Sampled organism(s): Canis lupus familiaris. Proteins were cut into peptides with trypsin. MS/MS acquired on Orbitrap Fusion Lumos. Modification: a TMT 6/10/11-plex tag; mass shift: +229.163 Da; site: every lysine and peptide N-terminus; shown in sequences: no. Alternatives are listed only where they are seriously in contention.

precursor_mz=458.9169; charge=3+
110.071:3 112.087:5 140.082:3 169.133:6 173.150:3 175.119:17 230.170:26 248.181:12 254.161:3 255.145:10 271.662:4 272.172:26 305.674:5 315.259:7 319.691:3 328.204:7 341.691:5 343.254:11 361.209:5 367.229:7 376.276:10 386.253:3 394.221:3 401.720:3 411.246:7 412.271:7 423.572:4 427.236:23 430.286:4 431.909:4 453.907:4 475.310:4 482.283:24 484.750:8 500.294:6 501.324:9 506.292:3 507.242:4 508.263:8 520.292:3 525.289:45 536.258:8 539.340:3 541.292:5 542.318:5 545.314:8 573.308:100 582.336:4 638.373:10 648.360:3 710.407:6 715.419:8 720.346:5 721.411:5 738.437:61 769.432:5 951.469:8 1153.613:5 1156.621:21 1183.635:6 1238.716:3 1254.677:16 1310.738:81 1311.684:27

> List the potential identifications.
1. LDDM[+15.9949]INRPR	high

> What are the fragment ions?
175.119 y1; 272.172 y2; 542.318 y4; 271.662 y4++; 328.204 y5++; 401.720 y6++; 343.254 b1; 573.308 b3; 720.346 b4; 254.161 y2-H2O; 255.145 y2-NH3; 411.246 y3-NH3; 525.289 y4-NH3; 638.373 y5-NH3; 319.691 y5-NH3++; 738.437 y6-CH4SO; 769.432 b5-CH4SO; 315.259 a1; 430.286 a2; 545.314 a3; 112.087 immonium R-NH3; 230.170 cleaved tag

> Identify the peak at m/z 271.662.
Peak m/z 271.662 -> y4++: the last 4 residues (NRPR), charge 2+.

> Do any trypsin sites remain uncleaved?
The peptide contains none.

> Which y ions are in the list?
y1, y2, y4, y5 and y6.